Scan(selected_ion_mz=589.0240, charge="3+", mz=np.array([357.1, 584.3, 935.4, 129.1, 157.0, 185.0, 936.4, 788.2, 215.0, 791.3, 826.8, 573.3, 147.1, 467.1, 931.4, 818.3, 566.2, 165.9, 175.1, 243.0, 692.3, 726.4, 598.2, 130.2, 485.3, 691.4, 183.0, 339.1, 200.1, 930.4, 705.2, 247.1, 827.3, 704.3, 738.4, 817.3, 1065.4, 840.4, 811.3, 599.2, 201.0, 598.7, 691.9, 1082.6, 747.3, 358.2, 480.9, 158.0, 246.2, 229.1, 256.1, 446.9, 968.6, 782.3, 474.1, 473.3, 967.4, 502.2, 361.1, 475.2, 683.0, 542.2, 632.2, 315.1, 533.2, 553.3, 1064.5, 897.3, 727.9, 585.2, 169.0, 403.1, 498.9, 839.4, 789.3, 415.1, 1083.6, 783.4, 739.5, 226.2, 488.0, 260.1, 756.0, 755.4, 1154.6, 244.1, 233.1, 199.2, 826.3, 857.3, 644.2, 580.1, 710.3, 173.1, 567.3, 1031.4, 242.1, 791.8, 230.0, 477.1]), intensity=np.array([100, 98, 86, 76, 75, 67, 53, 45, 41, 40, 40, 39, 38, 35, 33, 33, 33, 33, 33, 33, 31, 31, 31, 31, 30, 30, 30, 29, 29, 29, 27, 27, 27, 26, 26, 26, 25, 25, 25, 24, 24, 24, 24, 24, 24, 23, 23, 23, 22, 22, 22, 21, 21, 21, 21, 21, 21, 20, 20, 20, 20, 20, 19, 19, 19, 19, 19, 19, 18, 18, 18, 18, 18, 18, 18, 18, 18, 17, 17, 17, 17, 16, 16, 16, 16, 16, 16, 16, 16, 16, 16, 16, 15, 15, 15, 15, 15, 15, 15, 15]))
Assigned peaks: 129.1 (y1-H2O) | 147.1 (y1) | 157.0 (a2) | 185.0 (b2) | 242.1 (y2-H2O) | 256.1 (b3) | 260.1 (y2) | 357.1 (y3) | 358.2 (y3 isotope) | 485.3 (y4) | 542.2 (a6 or y9 2+) | 584.3 (b11 2+) | 598.2 (y10 2+ or y5) | 691.4 (y12 2+) | 726.4 (y6) | 755.4 (y13 2+) | 791.3 (y14 2+) | 826.8 (y15 2+) | 839.4 (y7) | 1082.6 (y9) | 1083.6 (y9 isotope)
Proposed sequence: LAAQGELDKIQLKPLK (0.99)
PTMs: none | Calculated monoisotopic mass: 1764.0509 Da | Precursor mass error: -0.4 ppm | Bond coverage: 12 of 15 | From protein: Glycine--tRNA ligase beta subunit (glyS, Q10WA6) | Protein's organism: Trichodesmium erythraeum | Neutral mass: 1764.050 Da

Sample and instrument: Sampled organism(s): Trichodesmium erythraeum IMS101. For digestion, trypsin was used. Source instrument: Orbitrap Fusion. Fragment tolerance: 0.5 m/z.